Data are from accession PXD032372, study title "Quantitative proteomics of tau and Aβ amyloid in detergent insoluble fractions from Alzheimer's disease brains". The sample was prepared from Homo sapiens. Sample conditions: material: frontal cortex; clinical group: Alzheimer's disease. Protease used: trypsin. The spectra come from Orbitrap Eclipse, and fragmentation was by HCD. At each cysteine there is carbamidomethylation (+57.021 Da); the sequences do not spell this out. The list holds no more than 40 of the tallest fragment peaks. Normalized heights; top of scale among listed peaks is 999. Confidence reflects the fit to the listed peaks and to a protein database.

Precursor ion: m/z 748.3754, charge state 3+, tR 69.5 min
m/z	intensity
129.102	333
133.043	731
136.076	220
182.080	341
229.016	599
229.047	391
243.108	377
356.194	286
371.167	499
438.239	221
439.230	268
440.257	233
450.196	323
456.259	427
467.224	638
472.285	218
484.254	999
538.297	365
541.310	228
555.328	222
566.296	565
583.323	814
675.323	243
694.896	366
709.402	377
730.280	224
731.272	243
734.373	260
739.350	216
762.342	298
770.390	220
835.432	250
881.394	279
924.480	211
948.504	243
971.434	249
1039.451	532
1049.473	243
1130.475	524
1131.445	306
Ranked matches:
- KSDCTGLPLSM(+15.99)LTNPATPPAR [90%]
Precursor error: -1.9 ppm | Matched intensity: 14% | Backbone bonds with an ion: 5 of 20 | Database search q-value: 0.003 | Protein's organism: Homo sapiens | Residues the ladder does not order: K1-L7, P8-L12, T13-N14, P15-A16, P18-R21
Fragment matches:
| m/z | ion |
|---|---|
| 133.043 | imm(C(cam)) |
| 709.402 | y7 |
| 762.342 | b7 |
| 440.257 | y4 |
| 541.310 | y5 |
| 924.480 | y9 |